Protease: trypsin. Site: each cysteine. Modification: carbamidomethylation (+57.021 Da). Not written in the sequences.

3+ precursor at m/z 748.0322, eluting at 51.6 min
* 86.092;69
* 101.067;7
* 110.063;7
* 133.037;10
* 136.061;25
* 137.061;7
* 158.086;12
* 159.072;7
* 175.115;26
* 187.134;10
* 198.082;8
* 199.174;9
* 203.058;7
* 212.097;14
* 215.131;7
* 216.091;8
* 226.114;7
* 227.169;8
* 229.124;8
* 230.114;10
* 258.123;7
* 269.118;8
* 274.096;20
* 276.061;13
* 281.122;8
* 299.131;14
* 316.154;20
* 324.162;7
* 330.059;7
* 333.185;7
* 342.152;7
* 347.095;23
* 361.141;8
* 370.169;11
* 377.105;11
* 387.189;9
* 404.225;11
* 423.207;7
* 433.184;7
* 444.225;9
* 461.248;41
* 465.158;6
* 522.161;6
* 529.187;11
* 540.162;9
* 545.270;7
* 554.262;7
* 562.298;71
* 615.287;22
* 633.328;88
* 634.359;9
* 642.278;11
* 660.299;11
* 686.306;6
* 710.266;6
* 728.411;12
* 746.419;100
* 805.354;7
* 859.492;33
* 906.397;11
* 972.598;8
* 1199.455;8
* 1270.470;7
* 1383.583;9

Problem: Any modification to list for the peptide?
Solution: No, none.

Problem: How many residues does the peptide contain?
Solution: The peptide has 22 residues.

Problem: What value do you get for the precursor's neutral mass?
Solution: First m/z − 1.00728, then × 3: 2241.075 Da.

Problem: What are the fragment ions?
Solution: 175.115 is y1 +R, 333.185 is y3 +SA, 404.225 is y4 +A, 461.248 is y5 +G, 562.298 is y6 +T, 633.328 is y7 +A, 746.419 is y8 +I, 859.492 is y9 +I, 972.598 is y10 +L, 215.131 is b2 +LT, 387.189 is b4 +GD, 660.299 is b7 +SGE, 1199.455 is b11, 1270.470 is b12 +A, 1383.583 is b13 +L, 229.124 is y2-NH3, 316.154 is y3-NH3, 444.225 is y5-NH3, 545.270 is y6-NH3, 728.411 is y8-H2O, 642.278 is b7-H2O, 805.354 is b8-H2O, 906.397 is b9-H2O, 230.114 is internal ATG, 276.061 is internal CD, 361.141 is internal TGDS

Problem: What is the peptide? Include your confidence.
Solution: LTGDSGEYTCDALIIATGASAR
Certainty: secure, 99%
Next best: n/a